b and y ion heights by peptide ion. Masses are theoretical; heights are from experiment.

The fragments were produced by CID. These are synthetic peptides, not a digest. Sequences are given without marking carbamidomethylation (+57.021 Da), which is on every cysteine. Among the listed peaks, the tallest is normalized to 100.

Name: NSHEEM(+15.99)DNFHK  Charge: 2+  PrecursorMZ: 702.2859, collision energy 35
mass=202.0822 | RelativeIntensity=1 | ion=b2
mass=284.1717 | RelativeIntensity=7 | ion=y2
mass=299.1168 | RelativeIntensity=1 | ion=b5++
mass=330.6586 | RelativeIntensity=1 | ion=y5++
mass=339.1411 | RelativeIntensity=5 | ion=b3
mass=372.6345 | RelativeIntensity=7 | ion=b6++
mass=404.1763 | RelativeIntensity=2 | ion=y6++
mass=430.1480 | RelativeIntensity=1 | ion=b7++
mass=431.2401 | RelativeIntensity=2 | ion=y3
mass=468.1837 | RelativeIntensity=10 | ion=b4
mass=487.1694 | RelativeIntensity=2 | ion=b8++
mass=533.2189 | RelativeIntensity=2 | ion=y8++
mass=545.2831 | RelativeIntensity=24 | ion=y4
mass=560.7037 | RelativeIntensity=6 | ion=b9++
mass=597.2263 | RelativeIntensity=15 | ion=b5
mass=601.7484 | RelativeIntensity=100 | ion=y9++
mass=629.2331 | RelativeIntensity=45 | ion=b10++
mass=645.2644 | RelativeIntensity=24 | ion=y10++
mass=660.3100 | RelativeIntensity=10 | ion=y5
mass=744.2617 | RelativeIntensity=5 | ion=b6
mass=807.3454 | RelativeIntensity=10 | ion=y6
mass=859.2887 | RelativeIntensity=21 | ion=b7
mass=936.3880 | RelativeIntensity=22 | ion=y7
mass=973.3316 | RelativeIntensity=6 | ion=b8
mass=1065.4305 | RelativeIntensity=24 | ion=y8
mass=1120.4000 | RelativeIntensity=17 | ion=b9
mass=1202.4895 | RelativeIntensity=3 | ion=y9
mass=1257.4590 | RelativeIntensity=8 | ion=b10

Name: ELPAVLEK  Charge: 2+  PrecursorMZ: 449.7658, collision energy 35
mass=147.1128 | RelativeIntensity=2 | ion=y1
mass=243.1339 | RelativeIntensity=14 | ion=b2
mass=276.1554 | RelativeIntensity=10 | ion=y2
mass=328.7025 | RelativeIntensity=100 | ion=y6++
mass=340.1867 | RelativeIntensity=1 | ion=b3
mass=385.2445 | RelativeIntensity=1 | ion=y7++
mass=389.2395 | RelativeIntensity=84 | ion=y3
mass=411.2238 | RelativeIntensity=1 | ion=b4
mass=488.3079 | RelativeIntensity=6 | ion=y4
mass=510.2922 | RelativeIntensity=1 | ion=b5
mass=559.3450 | RelativeIntensity=4 | ion=y5
mass=623.3763 | RelativeIntensity=1 | ion=b6
mass=656.3978 | RelativeIntensity=45 | ion=y6
mass=752.4189 | RelativeIntensity=1 | ion=b7
mass=769.4818 | RelativeIntensity=1 | ion=y7

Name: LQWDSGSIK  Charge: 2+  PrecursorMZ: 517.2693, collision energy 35
mass=147.1128 | RelativeIntensity=1 | ion=y1
mass=242.1499 | RelativeIntensity=26 | ion=b2
mass=246.1448 | RelativeIntensity=1 | ion=y5++
mass=260.1969 | RelativeIntensity=1 | ion=y2
mass=347.2289 | RelativeIntensity=1 | ion=y3
mass=396.6980 | RelativeIntensity=1 | ion=y7++
mass=404.2504 | RelativeIntensity=2 | ion=y4
mass=428.2292 | RelativeIntensity=5 | ion=b3
mass=460.7273 | RelativeIntensity=8 | ion=y8++
mass=491.2824 | RelativeIntensity=4 | ion=y5
mass=543.2562 | RelativeIntensity=2 | ion=b4
mass=606.3093 | RelativeIntensity=9 | ion=y6
mass=630.2882 | RelativeIntensity=1 | ion=b5
mass=687.3097 | RelativeIntensity=1 | ion=b6
mass=774.3417 | RelativeIntensity=2 | ion=b7
mass=792.3887 | RelativeIntensity=100 | ion=y7
mass=887.4258 | RelativeIntensity=2 | ion=b8
mass=920.4472 | RelativeIntensity=1 | ion=y8

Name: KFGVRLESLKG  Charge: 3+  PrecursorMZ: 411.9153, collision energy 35
mass=159.1128 | RelativeIntensity=1 | ion=y3++
mass=167.0997 | RelativeIntensity=1 | ion=b3++
mass=204.1343 | RelativeIntensity=2 | ion=y2
mass=267.1501 | RelativeIntensity=1 | ion=y5++
mass=276.1707 | RelativeIntensity=1 | ion=b2
mass=294.6844 | RelativeIntensity=1 | ion=b5++
mass=317.2183 | RelativeIntensity=1 | ion=y3
mass=323.6921 | RelativeIntensity=1 | ion=y6++
mass=333.1921 | RelativeIntensity=1 | ion=b3
mass=351.2265 | RelativeIntensity=1 | ion=b6++
mass=401.7427 | RelativeIntensity=1 | ion=y7++
mass=404.2504 | RelativeIntensity=2 | ion=y4
mass=415.7478 | RelativeIntensity=1 | ion=b7++
mass=432.2605 | RelativeIntensity=1 | ion=b4
mass=451.2769 | RelativeIntensity=4 | ion=y8++
mass=459.2638 | RelativeIntensity=1 | ion=b8++
mass=479.7876 | RelativeIntensity=18 | ion=y9++
mass=515.8058 | RelativeIntensity=12 | ion=b9++
mass=533.2930 | RelativeIntensity=1 | ion=y5
mass=553.3218 | RelativeIntensity=100 | ion=y10++
mass=588.3616 | RelativeIntensity=1 | ion=b5
mass=646.3770 | RelativeIntensity=1 | ion=y6
mass=701.4457 | RelativeIntensity=1 | ion=b6
mass=802.4781 | RelativeIntensity=1 | ion=y7
mass=830.4883 | RelativeIntensity=1 | ion=b7
mass=901.5466 | RelativeIntensity=1 | ion=y8
mass=917.5203 | RelativeIntensity=1 | ion=b8
mass=958.5680 | RelativeIntensity=1 | ion=y9
mass=1030.6044 | RelativeIntensity=1 | ion=b9